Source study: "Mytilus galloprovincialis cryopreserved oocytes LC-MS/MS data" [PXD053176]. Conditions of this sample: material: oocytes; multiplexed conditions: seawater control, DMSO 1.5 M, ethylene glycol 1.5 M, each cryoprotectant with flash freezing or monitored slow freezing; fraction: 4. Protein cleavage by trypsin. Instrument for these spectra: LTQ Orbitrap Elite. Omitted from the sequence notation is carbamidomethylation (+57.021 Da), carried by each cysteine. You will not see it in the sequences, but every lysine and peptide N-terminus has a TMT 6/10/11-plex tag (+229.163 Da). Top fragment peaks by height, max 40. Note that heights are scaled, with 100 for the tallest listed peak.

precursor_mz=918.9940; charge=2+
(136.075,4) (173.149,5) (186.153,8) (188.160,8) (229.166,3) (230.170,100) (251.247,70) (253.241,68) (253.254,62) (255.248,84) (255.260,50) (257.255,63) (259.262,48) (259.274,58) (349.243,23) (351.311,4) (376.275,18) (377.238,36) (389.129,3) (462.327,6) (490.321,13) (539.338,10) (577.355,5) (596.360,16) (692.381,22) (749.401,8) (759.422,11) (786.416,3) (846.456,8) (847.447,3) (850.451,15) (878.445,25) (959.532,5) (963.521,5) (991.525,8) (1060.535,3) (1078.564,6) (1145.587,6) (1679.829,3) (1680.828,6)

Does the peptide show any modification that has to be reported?
Yes, report deamidation on N4.

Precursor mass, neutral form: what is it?
1835.973 Da, where the mass equals 2 times (m/z − 1.00728).

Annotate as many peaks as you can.
mz,ion
136.075,imm Y
230.170,whole tag
349.243,a1
376.275,y1
377.238,b1
389.129,int. SN[Deamidated]GE
462.327,a2
490.321,b2
539.338,y2
577.355,b3
596.360,y3
692.381,b4
749.401,b5
759.422,y4
846.456,y5
850.451,a6
878.445,b6
959.532,y6
991.525,b7
1078.564,b8

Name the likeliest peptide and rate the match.
FLSN[Deamidated]GELSYGYK
Assignment confidence: 99%

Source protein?
Vitellinogen open beta-sheet domain-containing protein (MGAL_10B011716, A0A8B6HL13), residues 1990 to 2001 (other genes whose proteins hold it: 1).

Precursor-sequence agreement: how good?
Using the theoretical m/z of 918.9928, one obtains an error of +1.3 ppm.

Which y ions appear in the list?
y1, y2, y3, y4, y5 and y6.

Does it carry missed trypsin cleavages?
Missed sites: 0.